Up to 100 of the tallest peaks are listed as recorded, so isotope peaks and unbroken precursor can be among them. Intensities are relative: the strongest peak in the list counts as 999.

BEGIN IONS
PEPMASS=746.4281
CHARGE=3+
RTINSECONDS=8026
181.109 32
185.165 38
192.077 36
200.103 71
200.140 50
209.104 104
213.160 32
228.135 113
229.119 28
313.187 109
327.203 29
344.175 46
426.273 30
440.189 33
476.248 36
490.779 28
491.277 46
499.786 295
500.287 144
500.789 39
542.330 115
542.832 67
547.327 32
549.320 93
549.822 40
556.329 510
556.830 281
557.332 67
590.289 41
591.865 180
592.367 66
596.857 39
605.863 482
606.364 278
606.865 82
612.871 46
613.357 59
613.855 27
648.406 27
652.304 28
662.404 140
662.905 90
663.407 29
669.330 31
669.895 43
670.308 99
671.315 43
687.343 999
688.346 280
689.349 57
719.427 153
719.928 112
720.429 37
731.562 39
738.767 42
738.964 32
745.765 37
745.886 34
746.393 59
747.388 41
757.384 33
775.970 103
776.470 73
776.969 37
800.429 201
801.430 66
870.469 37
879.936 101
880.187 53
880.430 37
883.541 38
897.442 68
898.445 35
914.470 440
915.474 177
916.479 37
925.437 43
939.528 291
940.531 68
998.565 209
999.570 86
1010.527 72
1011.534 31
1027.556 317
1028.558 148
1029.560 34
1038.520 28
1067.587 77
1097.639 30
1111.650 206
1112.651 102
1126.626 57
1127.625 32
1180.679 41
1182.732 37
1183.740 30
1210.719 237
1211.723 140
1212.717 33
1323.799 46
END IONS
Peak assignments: int(LV-28) 185.165, int(IN-28) 200.140, int(LV) 213.160, int(IN) 228.135, int(ID) 229.119, int(VIN) 327.203, y(6)^2 344.175, int(PNNN) 440.189, y(4) 476.248, b(9)-18^2 490.779, b(9)-17^2 491.277, b(9)^2 499.786, b(9)^2 isotope 500.287, b(9)^2 2nd isotope 500.789, b(10)-18^2 547.327, b(10)^2 556.329, b(10)^2 isotope 556.830, b(10)^2 2nd isotope 557.332, y(5) 590.289, b(11)-18^2 596.857, b(11)^2 605.863, b(11)^2 isotope 606.364, b(11)^2 2nd isotope 606.865, b(12)^2 662.404, b(12)^2 isotope 662.905, b(12)^2 2nd isotope 663.407, y(6)-18 669.330, y(6) 687.343, y(6) isotope 688.346, y(6) 2nd isotope 689.349, b(13)^2 719.427, b(13)^2 isotope 719.928, b(13)^2 2nd isotope 720.429, b(14)^2 775.970, b(14)^2 isotope 776.470, b(14)^2 2nd isotope 776.969, y(7) 800.429, y(7) isotope 801.430, b(8) 883.541, y(8)-17 897.442, y(8)-17 isotope 898.445, y(8) 914.470, y(8) isotope 915.474, y(8) 2nd isotope 916.479, b(9) 998.565, b(9) isotope 999.570, y(9)-17 1010.527, y(9)-17 isotope 1011.534, y(9) 1027.556, y(9) isotope 1028.558, y(9) 2nd isotope 1029.560, b(10) 1111.650, b(10) isotope 1112.651, y(10) 1126.626, y(10) isotope 1127.625, b(11) 1210.719, b(11) isotope 1211.723, b(11) 2nd isotope 1212.717, b(12) 1323.799
Best match: KLIRDGSIDLVINLPNNNTK
Probability correct: 99%
Modified residues: none | Calculated mass: 2236.2539 Da | Mass error: +3.8 ppm | Intensity explained: 76% | Bond coverage: 9 of 19 | Protein match: Carbamoyl-phosphate synthase [ammonia], mitochondrial (Cps1, Q8C196) | Residues: 1425-1444 | Species: Mus musculus | Measured neutral mass: 2236.262 Da

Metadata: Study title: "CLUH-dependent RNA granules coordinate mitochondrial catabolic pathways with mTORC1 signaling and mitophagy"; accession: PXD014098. The sample derives from Mus musculus. Experimental condition: material: primary hepatocytes; genotype: liver-specific Cluh knockout. The protein sample was treated with trypsin for digestion. The instrument in this experiment was Q Exactive; ions were fragmented by HCD.